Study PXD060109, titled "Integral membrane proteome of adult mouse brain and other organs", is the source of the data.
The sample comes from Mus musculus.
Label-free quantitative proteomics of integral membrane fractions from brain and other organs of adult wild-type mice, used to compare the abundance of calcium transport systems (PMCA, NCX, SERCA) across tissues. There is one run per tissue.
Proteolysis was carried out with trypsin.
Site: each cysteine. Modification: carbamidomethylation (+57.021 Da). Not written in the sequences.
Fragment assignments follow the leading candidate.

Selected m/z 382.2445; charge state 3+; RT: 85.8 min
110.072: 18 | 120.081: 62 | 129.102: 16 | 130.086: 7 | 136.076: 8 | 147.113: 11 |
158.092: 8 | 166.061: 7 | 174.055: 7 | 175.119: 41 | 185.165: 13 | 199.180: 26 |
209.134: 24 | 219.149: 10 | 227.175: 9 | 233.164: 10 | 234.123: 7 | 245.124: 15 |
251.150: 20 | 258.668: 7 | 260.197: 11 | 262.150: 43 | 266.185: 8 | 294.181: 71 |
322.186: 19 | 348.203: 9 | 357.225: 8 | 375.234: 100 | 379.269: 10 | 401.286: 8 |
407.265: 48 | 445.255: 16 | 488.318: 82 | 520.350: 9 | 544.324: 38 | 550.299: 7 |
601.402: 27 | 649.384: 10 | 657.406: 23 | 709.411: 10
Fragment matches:
* 175.119 = y1+
* 262.150 = y2+
* 375.234 = y3+
* 488.318 = y4+
* 601.402 = y5+
* 251.150 = b2+
* 348.203 = b3+
* 445.255 = b4+
* 544.324 = b5+
* 657.406 = b6+
* 158.092 = y1-NH3+
* 245.124 = y2-NH3+
* 357.225 = y3-H2O+
* 199.180 = int. LL-CO
* 227.175 = int. LL
* 294.181 = int. PPV
* 407.265 = int. PPVL
* 520.350 = int. PPVLL
* 110.072 = H immonium
Putative IDs:
1) LHPPVLLISR (near certain)
Modifications: none | Molecular formula: C54H93N15O12 | Monoisotopic mass: 1143.7128 Da | Matched intensity: 69% | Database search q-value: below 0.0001 | Residues whose order the peaks leave open: L1-H2